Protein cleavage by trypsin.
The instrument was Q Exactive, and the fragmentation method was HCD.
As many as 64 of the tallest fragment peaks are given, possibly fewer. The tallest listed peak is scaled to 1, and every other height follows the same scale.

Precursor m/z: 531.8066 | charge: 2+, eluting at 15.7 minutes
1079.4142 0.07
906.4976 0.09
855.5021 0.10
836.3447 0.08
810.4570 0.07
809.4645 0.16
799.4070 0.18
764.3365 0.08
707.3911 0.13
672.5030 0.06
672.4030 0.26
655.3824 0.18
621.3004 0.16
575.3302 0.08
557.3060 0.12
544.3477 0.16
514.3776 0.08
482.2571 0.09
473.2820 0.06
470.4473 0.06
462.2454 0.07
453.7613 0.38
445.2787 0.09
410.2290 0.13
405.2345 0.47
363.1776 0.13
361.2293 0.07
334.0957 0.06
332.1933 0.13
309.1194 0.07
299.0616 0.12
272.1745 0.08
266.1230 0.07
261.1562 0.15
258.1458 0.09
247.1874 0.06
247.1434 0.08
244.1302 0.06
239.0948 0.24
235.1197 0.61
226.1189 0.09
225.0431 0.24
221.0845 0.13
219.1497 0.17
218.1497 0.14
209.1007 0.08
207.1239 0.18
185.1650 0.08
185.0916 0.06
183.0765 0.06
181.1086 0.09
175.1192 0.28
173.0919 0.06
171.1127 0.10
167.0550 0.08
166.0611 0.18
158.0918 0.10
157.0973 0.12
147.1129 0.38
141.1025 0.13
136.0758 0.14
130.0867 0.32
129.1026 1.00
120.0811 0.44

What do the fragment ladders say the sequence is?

The neutral mass is 1061.599 Da for the 2+ precursor at m/z 531.8066.

y series, read from the C-terminus, beginning at water plus a proton (19.018):
y1 147.1129: +128.0951 = K
y2 218.1497: +71.0368 = A
y3 332.1933: +114.0436 = N
y4 445.2787: +113.0854 = L/I
y5 544.3477: +99.0690 = V
y6 672.4030: +128.0553 = Q
y7 809.4645: +137.0615 = H
Last y ion to MH+: 253.14 = tentatively P + R, order unknown

Sequence with mass gaps: {253.14}HQVLNAK. L = Leu or Ile.

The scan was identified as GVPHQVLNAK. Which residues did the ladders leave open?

Gap 253.14 -> GVP (253.143)
Total: 1061.598 Da calculated, 1061.599 Da from the precursor.

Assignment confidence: 99%
Fragment assignments:
- 129.10: a2
- 130.09: y1-17
- 147.11: y1
- 157.10: b2
- 218.15: y2
- 332.19: y3
- 363.18: internal PHQ
- 405.23: y7^2
- 445.28: y4
- 453.76: y8^2
- 462.25: internal VPHQ
- 544.35: y5
- 575.33: internal PHQVL
- 655.38: y6-17
- 672.40: y6
- 809.46: y7